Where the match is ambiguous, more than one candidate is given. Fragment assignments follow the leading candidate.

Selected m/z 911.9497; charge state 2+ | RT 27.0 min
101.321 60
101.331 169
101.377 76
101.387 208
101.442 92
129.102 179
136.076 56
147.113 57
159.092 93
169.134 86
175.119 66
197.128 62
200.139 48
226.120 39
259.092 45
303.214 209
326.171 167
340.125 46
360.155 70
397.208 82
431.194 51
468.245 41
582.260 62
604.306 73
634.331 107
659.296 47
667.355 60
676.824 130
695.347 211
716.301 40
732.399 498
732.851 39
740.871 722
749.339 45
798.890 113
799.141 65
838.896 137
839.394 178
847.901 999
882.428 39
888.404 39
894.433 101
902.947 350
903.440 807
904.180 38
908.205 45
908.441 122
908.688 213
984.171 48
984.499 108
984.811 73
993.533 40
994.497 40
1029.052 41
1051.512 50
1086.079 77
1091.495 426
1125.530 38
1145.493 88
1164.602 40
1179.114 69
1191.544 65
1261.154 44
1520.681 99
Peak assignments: {"147.113": "y_1 +K", "303.214": "y_2 +R", "732.399": "y_7", "994.497": "y_9 +FD", "1051.512": "y_10 +G", "1164.602": "y_11 +I", "740.871": "y_14 2+ +GCR", "659.296": "b_6", "1091.495": "b_10", "1520.681": "b_15", "838.896": "b_16 2+ +R", "129.102": "y_1-H2O", "200.139": "a_2", "902.947": "prec-H2O 2+", "903.440": "prec-NH3 2+", "839.394": "b_16 2+ M+1"}
Proposed peptide: NLDGCRIGFDLGGSDRK
Conf.: fairly high
Modifications: none; Molecular formula: C75H123N25O26S; Mass error: +3.1 ppm; Share of listed intensity explained: 45%; Protein: ROK family protein (Amuc_0590, B2UPF0); Protein's organism: Akkermansia muciniphila; Order not fixed by the main ion series: N1-D3, G4-R6, F9-D10, L11-D15

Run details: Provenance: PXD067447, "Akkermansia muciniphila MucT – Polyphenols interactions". organism=Akkermansia muciniphila ATCC BAA-835. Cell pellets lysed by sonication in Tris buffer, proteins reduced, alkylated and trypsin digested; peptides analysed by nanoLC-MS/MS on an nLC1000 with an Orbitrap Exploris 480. Experimental condition: strain: MucT (ATCC BAA-835); material: cells; medium: basal medium; treatment: vehicle control; time: 21 h. Digestion enzyme: trypsin. Acquisition: HCD on Orbitrap Exploris 480.